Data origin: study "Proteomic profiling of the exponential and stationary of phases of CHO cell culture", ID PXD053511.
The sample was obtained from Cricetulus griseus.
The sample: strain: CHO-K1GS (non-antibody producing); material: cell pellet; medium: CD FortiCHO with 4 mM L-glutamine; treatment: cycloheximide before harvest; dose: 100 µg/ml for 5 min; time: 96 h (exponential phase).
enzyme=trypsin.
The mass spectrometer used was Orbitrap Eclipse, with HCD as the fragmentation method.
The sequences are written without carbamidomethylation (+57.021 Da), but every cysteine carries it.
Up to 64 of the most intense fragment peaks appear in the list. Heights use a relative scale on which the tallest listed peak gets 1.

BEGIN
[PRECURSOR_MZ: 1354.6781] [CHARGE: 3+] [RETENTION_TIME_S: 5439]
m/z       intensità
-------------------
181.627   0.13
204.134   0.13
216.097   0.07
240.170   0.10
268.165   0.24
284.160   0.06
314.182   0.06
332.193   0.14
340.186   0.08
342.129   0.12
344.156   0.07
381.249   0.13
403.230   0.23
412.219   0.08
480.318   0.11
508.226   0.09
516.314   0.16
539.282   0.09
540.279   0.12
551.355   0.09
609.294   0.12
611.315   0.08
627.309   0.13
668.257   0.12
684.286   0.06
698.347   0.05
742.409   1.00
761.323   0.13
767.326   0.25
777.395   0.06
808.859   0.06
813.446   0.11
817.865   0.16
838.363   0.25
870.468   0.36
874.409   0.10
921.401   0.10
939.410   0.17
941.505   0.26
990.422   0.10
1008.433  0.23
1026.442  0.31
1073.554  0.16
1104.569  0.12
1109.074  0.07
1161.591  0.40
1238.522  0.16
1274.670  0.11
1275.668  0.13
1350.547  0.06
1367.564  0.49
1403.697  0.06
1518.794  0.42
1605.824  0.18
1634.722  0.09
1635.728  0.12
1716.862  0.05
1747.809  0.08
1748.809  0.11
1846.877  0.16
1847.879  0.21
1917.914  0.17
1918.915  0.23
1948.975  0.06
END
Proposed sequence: NAQGHCVATSPDEPGLLVAPVSQQSPFLGYAGAPELAQGK
ID confidence: 99%
Modified residues: only the fixed ones; Calculated monoisotopic mass: 4060.9953 Da; Share of listed intensity explained: 91%; Order not fixed by the main ion series: N1-H5, P11-D12, P14-G15, P20-V21, S22-Q24, P26-F27, P34-E35, G39-K40
Ion assignments:
m/z 204.134: y(2)
m/z 216.097: internal SQ
m/z 268.165: internal PGL
m/z 284.160: internal PVS
m/z 314.182: y(3)-H2O
m/z 332.193: y(3)
m/z 340.186: internal PEL
m/z 342.129: internal PDE
m/z 344.156: internal SQQ
m/z 381.249: internal PGLL
m/z 403.230: y(4)
m/z 412.219: internal PVSQ
m/z 480.318: internal PGLLV
m/z 508.226: b(5)
m/z 516.314: y(5)
m/z 539.282: internal PELAQ
m/z 540.279: internal PVSQQ
m/z 551.355: internal PGLLVA
m/z 627.309: internal PVSQQS
m/z 668.257: b(6)
m/z 684.286: b(13)^2+
m/z 742.409: y(7)
m/z 761.323: b(15)^2+
m/z 767.326: b(7)
m/z 808.859: b(16)-H2O^2+
m/z 813.446: y(8)
m/z 817.865: b(16)^2+
m/z 838.363: b(8)
m/z 870.468: y(9)
m/z 874.409: b(17)^2+
m/z 921.401: b(9)-H2O
m/z 939.410: b(9)
m/z 941.505: y(10)
m/z 1008.433: b(10)-H2O
m/z 1026.442: b(10)
m/z 1104.569: y(11)
m/z 1161.591: y(12)
m/z 1238.522: b(12)
m/z 1274.670: y(13)
m/z 1275.668: y(13) isotope
m/z 1350.547: b(13)-NH3
m/z 1367.564: b(13)
m/z 1518.794: y(15)
m/z 1605.824: y(16)
m/z 1634.722: b(16)
m/z 1635.728: b(16) isotope
m/z 1716.862: y(17)-NH3
m/z 1747.809: b(17)
m/z 1748.809: b(17) isotope
m/z 1846.877: b(18)
m/z 1847.879: b(18) isotope
m/z 1917.914: b(19)
m/z 1918.915: b(19) isotope
m/z 1948.975: y(19)